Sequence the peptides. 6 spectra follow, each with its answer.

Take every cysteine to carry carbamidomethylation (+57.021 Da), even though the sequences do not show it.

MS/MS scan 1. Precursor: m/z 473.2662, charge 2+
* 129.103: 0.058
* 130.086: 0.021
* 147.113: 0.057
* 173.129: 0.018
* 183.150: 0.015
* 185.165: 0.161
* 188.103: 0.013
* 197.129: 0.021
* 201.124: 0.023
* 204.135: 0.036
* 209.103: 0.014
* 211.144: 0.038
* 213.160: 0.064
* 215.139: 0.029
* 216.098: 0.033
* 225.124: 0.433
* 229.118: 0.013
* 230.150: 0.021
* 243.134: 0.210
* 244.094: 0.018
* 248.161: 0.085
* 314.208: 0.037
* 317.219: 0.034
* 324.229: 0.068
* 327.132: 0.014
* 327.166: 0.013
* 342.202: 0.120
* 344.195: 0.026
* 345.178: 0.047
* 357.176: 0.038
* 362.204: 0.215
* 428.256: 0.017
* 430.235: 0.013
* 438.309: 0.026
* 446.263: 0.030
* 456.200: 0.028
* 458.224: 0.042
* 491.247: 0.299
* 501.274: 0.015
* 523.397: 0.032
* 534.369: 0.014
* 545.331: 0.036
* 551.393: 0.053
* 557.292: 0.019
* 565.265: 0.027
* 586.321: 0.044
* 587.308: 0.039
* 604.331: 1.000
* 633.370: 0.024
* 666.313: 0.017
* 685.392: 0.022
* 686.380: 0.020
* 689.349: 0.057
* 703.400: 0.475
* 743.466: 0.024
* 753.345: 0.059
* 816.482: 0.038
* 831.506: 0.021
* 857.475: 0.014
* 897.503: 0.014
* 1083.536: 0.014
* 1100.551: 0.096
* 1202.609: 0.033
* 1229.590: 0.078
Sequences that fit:
1. (+42.01)-SLVIENTK [99%]
Modified residues: acetylation on the N-terminus | Protein match: 5'-deoxynucleotidase HDDC2 (LOC113501642, A0A7E5WDV7) | Residues: 2-9 | Residues whose order the peaks leave open: none
Annotated peaks:
* 129.103: 0.058 "y1-H2O"
* 130.086: 0.021 "y1-NH3"
* 147.113: 0.057 "y1"
* 173.129: 0.018 "n/a"
* 183.150: 0.015 "n/a"
* 185.165: 0.161 "internal LV-CO"
* 188.103: 0.013 "internal NT-CO"
* 197.129: 0.021 "n/a"
* 201.124: 0.023 "n/a"
* 204.135: 0.036 "n/a"
* 209.103: 0.014 "n/a"
* 211.144: 0.038 "n/a"
* 213.160: 0.064 "internal LV"
* 215.139: 0.029 "a2"
* 216.098: 0.033 "internal NT"
* 225.124: 0.433 "b2-H2O"
* 229.118: 0.013 "n/a"
* 230.150: 0.021 "y2-H2O"
* 243.134: 0.210 "b2"
* 244.094: 0.018 "internal EN"
* 248.161: 0.085 "y2"
* 314.208: 0.037 "a3"
* 317.219: 0.034 "n/a"
* 324.229: 0.068 "n/a"
* 327.132: 0.014 "n/a"
* 327.166: 0.013 "n/a"
* 342.202: 0.120 "b3"
* 344.195: 0.026 "y3-H2O"
* 345.178: 0.047 "y3-NH3"
* 357.176: 0.038 "internal IEN"
* 362.204: 0.215 "y3"
* 428.256: 0.017 "n/a"
* 430.235: 0.013 "n/a"
* 438.309: 0.026 "n/a"
* 446.263: 0.030 "n/a"
* 456.200: 0.028 "n/a"
* 458.224: 0.042 "internal IENT"
* 491.247: 0.299 "y4"
* 501.274: 0.015 "n/a"
* 523.397: 0.032 "n/a"
* 534.369: 0.014 "n/a"
* 545.331: 0.036 "n/a"
* 551.393: 0.053 "n/a"
* 557.292: 0.019 "n/a"
* 565.265: 0.027 "n/a"
* 586.321: 0.044 "y5-H2O"
* 587.308: 0.039 "y5-NH3"
* 604.331: 1.000 "y5"
* 633.370: 0.024 "n/a"
* 666.313: 0.017 "n/a"
* 685.392: 0.022 "y6-H2O"
* 686.380: 0.020 "y6-NH3"
* 689.349: 0.057 "n/a"
* 703.400: 0.475 "y6"
* 743.466: 0.024 "n/a"
* 753.345: 0.059 "n/a"
* 816.482: 0.038 "y7"
* 831.506: 0.021 "n/a"
* 857.475: 0.014 "n/a"
* 897.503: 0.014 "n/a"
* 1083.536: 0.014 "n/a"
* 1100.551: 0.096 "n/a"
* 1202.609: 0.033 "n/a"
* 1229.590: 0.078 "n/a"

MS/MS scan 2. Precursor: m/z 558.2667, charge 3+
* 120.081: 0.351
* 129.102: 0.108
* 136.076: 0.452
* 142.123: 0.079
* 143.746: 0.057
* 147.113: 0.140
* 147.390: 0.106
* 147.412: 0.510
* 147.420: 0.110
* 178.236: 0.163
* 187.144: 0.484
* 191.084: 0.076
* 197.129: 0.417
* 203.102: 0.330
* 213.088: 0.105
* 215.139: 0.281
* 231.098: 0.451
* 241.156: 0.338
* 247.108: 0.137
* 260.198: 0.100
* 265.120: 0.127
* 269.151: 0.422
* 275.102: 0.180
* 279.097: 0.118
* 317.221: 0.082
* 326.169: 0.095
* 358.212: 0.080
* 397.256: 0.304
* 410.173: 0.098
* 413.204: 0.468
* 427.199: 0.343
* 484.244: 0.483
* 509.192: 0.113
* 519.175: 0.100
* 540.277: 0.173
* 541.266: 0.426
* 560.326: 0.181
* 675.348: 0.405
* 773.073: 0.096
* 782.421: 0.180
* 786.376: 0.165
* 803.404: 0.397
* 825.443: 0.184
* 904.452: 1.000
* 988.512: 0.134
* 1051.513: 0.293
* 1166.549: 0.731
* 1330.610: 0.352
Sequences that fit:
1. LTEYDFTQDYHIK [99%]
Modified residues: none | Protein match: Probable 28S rRNA (Cytosine-C(5))-methyltransferase (LOC113504472, A0A7E5WP81) | Residues: 175-187 | Residues whose order the peaks leave open: L1-T2, E3-Y4
Annotated peaks:
* 120.081: 0.351 "F immonium"
* 129.102: 0.108 "y1-H2O"
* 136.076: 0.452 "Y immonium"
* 142.123: 0.079 "n/a"
* 143.746: 0.057 "n/a"
* 147.113: 0.140 "y1"
* 147.390: 0.106 "n/a"
* 147.412: 0.510 "n/a"
* 147.420: 0.110 "n/a"
* 178.236: 0.163 "n/a"
* 187.144: 0.484 "a2"
* 191.084: 0.076 "n/a"
* 197.129: 0.417 "b2-H2O"
* 203.102: 0.330 "internal TE-CO"
* 213.088: 0.105 "internal TE-H2O"
* 215.139: 0.281 "b2"
* 231.098: 0.451 "internal TE"
* 241.156: 0.338 "n/a"
* 247.108: 0.137 "n/a"
* 260.198: 0.100 "y2"
* 265.120: 0.127 "n/a"
* 269.151: 0.422 "n/a"
* 275.102: 0.180 "n/a"
* 279.097: 0.118 "internal YD"
* 317.221: 0.082 "n/a"
* 326.169: 0.095 "b3-H2O"
* 358.212: 0.080 "n/a"
* 397.256: 0.304 "y3"
* 410.173: 0.098 "n/a"
* 413.204: 0.468 "n/a"
* 427.199: 0.343 "n/a"
* 484.244: 0.483 "n/a"
* 509.192: 0.113 "internal TEYD"
* 519.175: 0.100 "n/a"
* 540.277: 0.173 "n/a"
* 541.266: 0.426 "n/a"
* 560.326: 0.181 "y4"
* 675.348: 0.405 "y5"
* 773.073: 0.096 "n/a"
* 782.421: 0.180 "n/a"
* 786.376: 0.165 "y6-NH3"
* 803.404: 0.397 "y6"
* 825.443: 0.184 "n/a"
* 904.452: 1.000 "y7"
* 988.512: 0.134 "n/a"
* 1051.513: 0.293 "y8"
* 1166.549: 0.731 "y9"
* 1330.610: 0.352 "n/a"

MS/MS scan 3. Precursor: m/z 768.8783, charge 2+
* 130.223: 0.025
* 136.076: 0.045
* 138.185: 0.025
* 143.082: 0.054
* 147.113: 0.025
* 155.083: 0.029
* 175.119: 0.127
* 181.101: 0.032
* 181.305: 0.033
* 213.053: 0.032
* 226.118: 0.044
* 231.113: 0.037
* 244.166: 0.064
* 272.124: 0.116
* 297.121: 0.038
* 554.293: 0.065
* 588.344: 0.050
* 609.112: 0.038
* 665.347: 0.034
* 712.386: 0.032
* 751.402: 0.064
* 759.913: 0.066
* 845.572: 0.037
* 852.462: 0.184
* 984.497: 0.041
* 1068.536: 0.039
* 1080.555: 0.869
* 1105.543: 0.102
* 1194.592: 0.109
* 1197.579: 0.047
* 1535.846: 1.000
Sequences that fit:
1. AAEANPMTYGVSGLR [99%]
Modified residues: none | Protein match: V-type proton ATPase subunit S1 (LOC113505484, A0A7E5WTY8) | Residues: 205-219 | Residues whose order the peaks leave open: P6-M7, G10-L14
Annotated peaks:
* 130.223: 0.025 "n/a"
* 136.076: 0.045 "Y immonium"
* 138.185: 0.025 "n/a"
* 143.082: 0.054 "b2"
* 147.113: 0.025 "n/a"
* 155.083: 0.029 "n/a"
* 175.119: 0.127 "y1"
* 181.101: 0.032 "n/a"
* 181.305: 0.033 "n/a"
* 213.053: 0.032 "n/a"
* 226.118: 0.044 "n/a"
* 231.113: 0.037 "n/a"
* 244.166: 0.064 "n/a"
* 272.124: 0.116 "b3"
* 297.121: 0.038 "n/a"
* 554.293: 0.065 "n/a"
* 588.344: 0.050 "y6"
* 609.112: 0.038 "n/a"
* 665.347: 0.034 "n/a"
* 712.386: 0.032 "n/a"
* 751.402: 0.064 "y7"
* 759.913: 0.066 "n/a"
* 845.572: 0.037 "n/a"
* 852.462: 0.184 "y8"
* 984.497: 0.041 "n/a"
* 1068.536: 0.039 "n/a"
* 1080.555: 0.869 "y10"
* 1105.543: 0.102 "n/a"
* 1194.592: 0.109 "y11"
* 1197.579: 0.047 "n/a"
* 1535.846: 1.000 "n/a"

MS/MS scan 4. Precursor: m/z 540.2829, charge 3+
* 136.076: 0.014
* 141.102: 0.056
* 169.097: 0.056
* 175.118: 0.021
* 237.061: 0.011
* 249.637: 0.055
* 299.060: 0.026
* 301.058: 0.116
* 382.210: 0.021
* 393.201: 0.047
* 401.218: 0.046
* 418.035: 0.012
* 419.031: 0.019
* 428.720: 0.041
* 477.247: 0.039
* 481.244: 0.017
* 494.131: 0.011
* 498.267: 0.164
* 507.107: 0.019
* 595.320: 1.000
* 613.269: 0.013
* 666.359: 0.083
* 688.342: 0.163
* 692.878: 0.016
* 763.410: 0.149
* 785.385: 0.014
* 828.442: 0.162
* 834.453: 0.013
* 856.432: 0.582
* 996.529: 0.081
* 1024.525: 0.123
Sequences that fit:
1. AYERPAPAPAPPPER [99%]
Modified residues: none | Protein match: Ell-associated factor Eaf (LOC113497461, A0A7E5VWW3) | Residues: 247-261 | Residues whose order the peaks leave open: A1-Y2, E3-A6, P13-E14
Annotated peaks:
* 136.076: 0.014 "Y immonium"
* 141.102: 0.056 "internal PA-CO"
* 169.097: 0.056 "internal PA"
* 175.118: 0.021 "y1"
* 237.061: 0.011 "n/a"
* 249.637: 0.055 "y4²⁺"
* 299.060: 0.026 "n/a"
* 301.058: 0.116 "n/a"
* 382.210: 0.021 "y7²⁺"
* 393.201: 0.047 "b7²⁺"
* 401.218: 0.046 "y3"
* 418.035: 0.012 "n/a"
* 419.031: 0.019 "n/a"
* 428.720: 0.041 "b8²⁺"
* 477.247: 0.039 "b9²⁺"
* 481.244: 0.017 "y4-NH3"
* 494.131: 0.011 "n/a"
* 498.267: 0.164 "y4"
* 507.107: 0.019 "n/a"
* 595.320: 1.000 "y5"
* 613.269: 0.013 "n/a"
* 666.359: 0.083 "y6"
* 688.342: 0.163 "b6"
* 692.878: 0.016 "y13²⁺"
* 763.410: 0.149 "y7"
* 785.385: 0.014 "n/a"
* 828.442: 0.162 "a8"
* 834.453: 0.013 "y8"
* 856.432: 0.582 "b8"
* 996.529: 0.081 "a10"
* 1024.525: 0.123 "b10"

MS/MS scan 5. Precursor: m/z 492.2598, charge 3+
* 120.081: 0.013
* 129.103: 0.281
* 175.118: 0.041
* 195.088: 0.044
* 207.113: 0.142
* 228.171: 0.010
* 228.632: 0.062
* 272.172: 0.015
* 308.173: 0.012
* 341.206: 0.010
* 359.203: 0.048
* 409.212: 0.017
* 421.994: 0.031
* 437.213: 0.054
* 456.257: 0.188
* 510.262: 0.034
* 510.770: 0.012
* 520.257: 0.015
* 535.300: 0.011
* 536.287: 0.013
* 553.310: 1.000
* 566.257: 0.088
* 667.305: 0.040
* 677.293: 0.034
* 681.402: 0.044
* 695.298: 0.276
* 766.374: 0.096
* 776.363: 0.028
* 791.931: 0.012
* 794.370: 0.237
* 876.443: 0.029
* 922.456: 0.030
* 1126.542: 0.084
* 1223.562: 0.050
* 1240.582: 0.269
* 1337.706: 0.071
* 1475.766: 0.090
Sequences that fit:
1. HGLEEEVKPPPSR [99%]
Modified residues: none | Protein match: Serine/threonine-protein phosphatase 1 regulatory subunit 10 isoform X1 (LOC118273092, A0A9R0DW41) | Residues: 441-453 | Residues whose order the peaks leave open: P11-S12
Annotated peaks:
* 120.081: 0.013 "n/a"
* 129.103: 0.281 "n/a"
* 175.118: 0.041 "y1"
* 195.088: 0.044 "b2"
* 207.113: 0.142 "n/a"
* 228.171: 0.010 "internal VK"
* 228.632: 0.062 "y4²⁺"
* 272.172: 0.015 "n/a"
* 308.173: 0.012 "b3"
* 341.206: 0.010 "y6²⁺"
* 359.203: 0.048 "y3"
* 409.212: 0.017 "n/a"
* 421.994: 0.031 "n/a"
* 437.213: 0.054 "b4"
* 456.257: 0.188 "y4"
* 510.262: 0.034 "b9²⁺"
* 510.770: 0.012 "y9-H2O²⁺"
* 520.257: 0.015 "n/a"
* 535.300: 0.011 "y5-H2O"
* 536.287: 0.013 "y5-NH3"
* 553.310: 1.000 "y5"
* 566.257: 0.088 "b5"
* 667.305: 0.040 "a6"
* 677.293: 0.034 "b6-H2O"
* 681.402: 0.044 "y6"
* 695.298: 0.276 "b6"
* 766.374: 0.096 "a7"
* 776.363: 0.028 "b7-H2O"
* 791.931: 0.012 "n/a"
* 794.370: 0.237 "b7"
* 876.443: 0.029 "n/a"
* 922.456: 0.030 "b8"
* 1126.542: 0.084 "n/a"
* 1223.562: 0.050 "n/a"
* 1240.582: 0.269 "n/a"
* 1337.706: 0.071 "y12"
* 1475.766: 0.090 "n/a"

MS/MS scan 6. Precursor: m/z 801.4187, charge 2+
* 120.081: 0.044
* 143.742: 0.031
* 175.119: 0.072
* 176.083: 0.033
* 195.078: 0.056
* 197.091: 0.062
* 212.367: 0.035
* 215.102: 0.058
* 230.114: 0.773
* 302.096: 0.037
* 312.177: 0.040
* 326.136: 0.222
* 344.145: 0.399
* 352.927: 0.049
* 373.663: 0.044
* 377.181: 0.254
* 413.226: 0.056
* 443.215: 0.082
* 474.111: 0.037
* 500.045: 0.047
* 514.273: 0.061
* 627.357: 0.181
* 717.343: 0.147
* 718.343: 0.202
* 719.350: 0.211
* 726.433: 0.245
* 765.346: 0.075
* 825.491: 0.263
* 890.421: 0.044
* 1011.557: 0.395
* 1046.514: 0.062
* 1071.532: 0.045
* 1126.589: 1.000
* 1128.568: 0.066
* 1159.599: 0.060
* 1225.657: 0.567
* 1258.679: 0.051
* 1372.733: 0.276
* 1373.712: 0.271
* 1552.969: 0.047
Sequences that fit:
1. TQFVDGEVVLTTHR [99%]
Modified residues: none | Protein match: Vacuolar protein-sorting-associated protein 36 (LOC113508447, A0A7E5X299) | Residues: 33-46 | Residues whose order the peaks leave open: T1-Q2, G6-E7
Annotated peaks:
* 120.081: 0.044 "F immonium"
* 143.742: 0.031 "n/a"
* 175.119: 0.072 "y1"
* 176.083: 0.033 "n/a"
* 195.078: 0.056 "n/a"
* 197.091: 0.062 "n/a"
* 212.367: 0.035 "n/a"
* 215.102: 0.058 "internal VD"
* 230.114: 0.773 "b2"
* 302.096: 0.037 "internal DGE"
* 312.177: 0.040 "y2"
* 326.136: 0.222 "n/a"
* 344.145: 0.399 "n/a"
* 352.927: 0.049 "n/a"
* 373.663: 0.044 "n/a"
* 377.181: 0.254 "b3"
* 413.226: 0.056 "y3"
* 443.215: 0.082 "n/a"
* 474.111: 0.037 "n/a"
* 500.045: 0.047 "n/a"
* 514.273: 0.061 "y4"
* 627.357: 0.181 "y5"
* 717.343: 0.147 "n/a"
* 718.343: 0.202 "n/a"
* 719.350: 0.211 "n/a"
* 726.433: 0.245 "y6"
* 765.346: 0.075 "n/a"
* 825.491: 0.263 "y7"
* 890.421: 0.044 "n/a"
* 1011.557: 0.395 "y9"
* 1046.514: 0.062 "n/a"
* 1071.532: 0.045 "b10-NH3"
* 1126.589: 1.000 "y10"
* 1128.568: 0.066 "n/a"
* 1159.599: 0.060 "n/a"
* 1225.657: 0.567 "y11"
* 1258.679: 0.051 "n/a"
* 1372.733: 0.276 "y12"
* 1373.712: 0.271 "n/a"
* 1552.969: 0.047 "n/a"

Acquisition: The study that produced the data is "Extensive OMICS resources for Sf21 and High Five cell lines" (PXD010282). Organisms in this study: Spodoptera frugiperda and Trichoplusia ni. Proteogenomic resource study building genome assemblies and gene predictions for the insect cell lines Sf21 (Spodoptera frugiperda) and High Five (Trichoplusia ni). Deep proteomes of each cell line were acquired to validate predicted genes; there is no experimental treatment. Digested with trypsin. Where isotope peaks gave a fragment's charge, it was converted to its singly charged m/z.